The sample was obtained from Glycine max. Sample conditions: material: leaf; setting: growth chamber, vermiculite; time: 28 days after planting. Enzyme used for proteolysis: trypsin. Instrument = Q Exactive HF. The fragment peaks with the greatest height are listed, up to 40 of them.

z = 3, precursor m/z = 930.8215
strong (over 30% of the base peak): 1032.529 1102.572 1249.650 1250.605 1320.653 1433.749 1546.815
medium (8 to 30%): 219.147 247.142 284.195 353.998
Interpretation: VFGEDVAVLAGDALLAFAFEHIAASTR
Confidence: 0.60
Fragment annotation:
| m/z | ion |
|---|---|
| 1102.572 | y10 |
| 1249.650 | y11 |
| 1320.653 | y12 |
| 1433.749 | y13 |
| 1546.815 | y14 |
| 247.142 | b2 |
| 219.147 | a2 |
| 284.195 | int(AVL) |